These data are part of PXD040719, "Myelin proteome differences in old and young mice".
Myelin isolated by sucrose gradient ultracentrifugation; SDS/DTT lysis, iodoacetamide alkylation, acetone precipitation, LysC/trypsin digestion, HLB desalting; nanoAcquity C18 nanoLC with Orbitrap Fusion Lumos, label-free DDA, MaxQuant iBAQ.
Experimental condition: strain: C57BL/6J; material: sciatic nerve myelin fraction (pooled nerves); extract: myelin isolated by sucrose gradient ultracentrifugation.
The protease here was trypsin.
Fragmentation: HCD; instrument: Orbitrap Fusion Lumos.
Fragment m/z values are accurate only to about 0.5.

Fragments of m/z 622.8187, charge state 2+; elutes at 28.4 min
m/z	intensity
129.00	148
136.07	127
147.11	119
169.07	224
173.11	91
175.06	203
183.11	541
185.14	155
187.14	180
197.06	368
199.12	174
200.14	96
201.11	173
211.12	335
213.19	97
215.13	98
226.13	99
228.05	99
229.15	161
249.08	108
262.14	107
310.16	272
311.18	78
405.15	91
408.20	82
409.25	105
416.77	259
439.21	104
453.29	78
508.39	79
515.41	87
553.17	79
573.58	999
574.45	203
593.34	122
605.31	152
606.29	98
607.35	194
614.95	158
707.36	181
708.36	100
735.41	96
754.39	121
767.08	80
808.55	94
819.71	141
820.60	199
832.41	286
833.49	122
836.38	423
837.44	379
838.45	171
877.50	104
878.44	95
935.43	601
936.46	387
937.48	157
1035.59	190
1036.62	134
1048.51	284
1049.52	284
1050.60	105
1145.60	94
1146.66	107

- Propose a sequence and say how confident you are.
  VPIVENSLCDR
Assignment confidence: 0.99

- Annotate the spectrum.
  175.06,y1 +R
593.34,y5
707.36,y6 +N
836.38,y7 +E
935.43,y8 +V
1048.51,y9 +I
1145.60,y10 +P
573.58,y10²⁺
197.06,b2 +VP
310.16,b3 +I
409.25,b4 +V
169.07,a2
708.36,y6 iso1
936.46,y8 iso1